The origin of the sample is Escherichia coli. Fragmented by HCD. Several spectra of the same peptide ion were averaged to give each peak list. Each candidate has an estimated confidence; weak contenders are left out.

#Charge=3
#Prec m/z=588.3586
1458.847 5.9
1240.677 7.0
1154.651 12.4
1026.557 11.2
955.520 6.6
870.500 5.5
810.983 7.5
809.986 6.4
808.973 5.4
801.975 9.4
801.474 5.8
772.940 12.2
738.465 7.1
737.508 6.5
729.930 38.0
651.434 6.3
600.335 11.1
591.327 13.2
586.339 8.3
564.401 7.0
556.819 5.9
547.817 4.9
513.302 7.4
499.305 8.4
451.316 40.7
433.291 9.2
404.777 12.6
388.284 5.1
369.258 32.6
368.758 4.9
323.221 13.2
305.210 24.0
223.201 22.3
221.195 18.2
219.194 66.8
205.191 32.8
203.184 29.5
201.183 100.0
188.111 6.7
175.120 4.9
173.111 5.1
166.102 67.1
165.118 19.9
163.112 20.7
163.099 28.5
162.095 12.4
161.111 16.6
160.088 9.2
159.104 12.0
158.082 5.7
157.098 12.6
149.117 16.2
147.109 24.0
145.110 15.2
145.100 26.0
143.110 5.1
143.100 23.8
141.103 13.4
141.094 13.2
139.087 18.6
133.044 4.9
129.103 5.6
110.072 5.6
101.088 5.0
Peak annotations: 133.044 (imm C(cam)); 305.210 (tag ion); 369.258 (b1++); 404.777 (b2++); 433.291 (b3++); 451.316 (y1); 513.302 (b4++); 547.817 (b5-H2O++); 556.819 (b5++); 564.401 (y2); 591.327 (b6-H2O++); 600.335 (b6++); 651.434 (y3); 737.508 (b1); 738.465 (y4); 955.520 (y6); 1026.557 (y7)
Candidates, best first: {"[+304.2054]-K[+304.2054]AGC[+57.0215]SSIK[+304.2054]": "confident"}
PTMs: an iTRAQ 8-plex tag on the N-terminus, an iTRAQ 8-plex tag on K1, carbamidomethylation on C4 and an iTRAQ 8-plex tag on K8 | Calculated monoisotopic mass: 1762.0539 Da | Protein: Uracil phosphoribosyltransferase (upp, P0A8F0) | Location: 148-155 | Species: Escherichia coli